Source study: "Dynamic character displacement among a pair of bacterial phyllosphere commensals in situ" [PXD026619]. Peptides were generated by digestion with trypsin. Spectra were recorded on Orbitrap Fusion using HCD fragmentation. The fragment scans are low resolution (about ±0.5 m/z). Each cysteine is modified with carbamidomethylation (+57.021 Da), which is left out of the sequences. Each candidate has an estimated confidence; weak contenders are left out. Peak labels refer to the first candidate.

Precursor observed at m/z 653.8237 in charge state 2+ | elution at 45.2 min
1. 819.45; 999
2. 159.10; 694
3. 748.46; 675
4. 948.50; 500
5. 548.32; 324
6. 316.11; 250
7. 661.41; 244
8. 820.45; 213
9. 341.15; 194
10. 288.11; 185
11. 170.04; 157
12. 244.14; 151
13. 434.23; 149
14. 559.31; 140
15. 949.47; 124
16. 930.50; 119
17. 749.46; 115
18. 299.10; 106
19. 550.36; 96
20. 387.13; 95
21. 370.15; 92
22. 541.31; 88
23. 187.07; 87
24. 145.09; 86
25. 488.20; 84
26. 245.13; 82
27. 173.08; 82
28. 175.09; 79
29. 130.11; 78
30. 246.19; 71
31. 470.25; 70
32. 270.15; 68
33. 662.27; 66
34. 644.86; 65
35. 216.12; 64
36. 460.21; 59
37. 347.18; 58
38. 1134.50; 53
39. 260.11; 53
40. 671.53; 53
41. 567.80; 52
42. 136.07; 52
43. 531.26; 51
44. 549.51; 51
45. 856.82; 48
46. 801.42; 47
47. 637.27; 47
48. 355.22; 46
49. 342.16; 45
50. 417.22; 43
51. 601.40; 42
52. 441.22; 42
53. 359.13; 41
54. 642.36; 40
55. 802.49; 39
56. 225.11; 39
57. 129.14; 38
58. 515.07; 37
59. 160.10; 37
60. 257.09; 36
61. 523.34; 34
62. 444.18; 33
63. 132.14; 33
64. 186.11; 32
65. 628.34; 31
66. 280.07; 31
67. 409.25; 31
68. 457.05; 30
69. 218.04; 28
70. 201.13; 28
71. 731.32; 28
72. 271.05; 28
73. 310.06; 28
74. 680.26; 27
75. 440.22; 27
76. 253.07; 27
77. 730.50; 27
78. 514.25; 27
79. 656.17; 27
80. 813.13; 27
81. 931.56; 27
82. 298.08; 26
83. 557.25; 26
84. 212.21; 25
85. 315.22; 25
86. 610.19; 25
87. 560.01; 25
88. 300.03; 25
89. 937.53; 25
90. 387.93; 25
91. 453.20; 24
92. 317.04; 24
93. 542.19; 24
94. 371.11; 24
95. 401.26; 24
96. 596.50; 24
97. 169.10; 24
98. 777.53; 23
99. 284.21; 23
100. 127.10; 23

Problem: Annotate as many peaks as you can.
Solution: y1 (175.09) | y2 (246.19) | y3 (347.18) | y4 (434.23) | y5 (548.32) | y6 (661.41) | y7 (748.46) | y8 (819.45) | y9 (948.50) | y10 (1134.50) | b2 (173.08) | b3 (359.13) | b4 (488.20) | b5 (559.31) | y4-17 (417.22) | y7-18 (730.50) | y8-18 (801.42) | y9-18 (930.50) | b3-18 (341.15) | b4-18 (470.25) | b5-18 (541.31) | b6-18 (628.34) | a2 (145.09) | a4 (460.21) | Imm-W (159.10) | b5-18+i (542.19) | y5+i (549.51) | y6+i (662.27) | y7+i (749.46) | y8+i (820.45) | y9+i (949.47)

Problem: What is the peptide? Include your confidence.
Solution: ATWEASLNSTAR, high

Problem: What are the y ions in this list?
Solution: y1, y2, y3, y4, y5, y6, y7, y8, y9 and y10.

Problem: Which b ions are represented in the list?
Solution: b2, b3, b4 and b5.